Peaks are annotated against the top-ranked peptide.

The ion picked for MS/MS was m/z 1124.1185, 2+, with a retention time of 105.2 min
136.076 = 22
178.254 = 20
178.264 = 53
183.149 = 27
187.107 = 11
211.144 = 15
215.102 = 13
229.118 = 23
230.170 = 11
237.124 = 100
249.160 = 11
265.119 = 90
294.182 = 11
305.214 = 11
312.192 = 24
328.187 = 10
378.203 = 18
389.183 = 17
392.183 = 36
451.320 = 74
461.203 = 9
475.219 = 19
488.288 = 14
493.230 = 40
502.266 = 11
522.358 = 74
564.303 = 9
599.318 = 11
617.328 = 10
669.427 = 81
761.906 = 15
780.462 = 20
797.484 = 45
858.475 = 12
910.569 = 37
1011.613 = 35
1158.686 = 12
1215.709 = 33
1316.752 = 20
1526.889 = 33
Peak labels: 136.076 [imm. Y]; 183.149 [PI-CO internal]; 187.107 [DV-CO internal]; 211.144 [PI internal]; 215.102 [DV internal]; 229.118 [LD internal]; 237.124 [a2]; 265.119 [b2]; 294.182 [PIT-H2O internal]; 305.214 [cleaved tag]; 312.192 [PIT internal]; 328.187 [LDV internal]; 378.203 [b3]; 392.183 [YLD internal]; 451.320 [y1]; 475.219 [b4-H2O]; 493.230 [b4]; 522.358 [y2]; 617.328 [PITGFT internal]; 669.427 [y3]; 780.462 [y4-NH3]; 797.484 [y4]; 910.569 [y5]; 1011.613 [y6]; 1158.686 [y7]; 1215.709 [y8]; 1316.752 [y9]; 1526.889 [y11]
Candidate: TYLDVEPITGFTLQFAK(tmtpro) (0.99)
Modifications: a TMTpro tag on K17; Calculated mass: 2246.2159 Da; Precursor mass error: +2.9 ppm; Matched intensity: 83%; Bond coverage: 13 of 16; Protein: Platelet glycoprotein 4 (Cd36, Q08857); Stretches of unproven order: T1-Y2, V5-E6, P7-I8

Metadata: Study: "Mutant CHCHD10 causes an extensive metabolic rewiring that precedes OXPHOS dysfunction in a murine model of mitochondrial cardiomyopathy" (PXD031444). The sample was obtained from Mus musculus. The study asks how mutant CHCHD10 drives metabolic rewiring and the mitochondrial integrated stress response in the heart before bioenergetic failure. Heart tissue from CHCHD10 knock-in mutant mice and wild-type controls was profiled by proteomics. Sample details: material: heart. Enzyme used for proteolysis: trypsin. How were the spectra acquired? On Orbitrap Fusion Lumos, using HCD.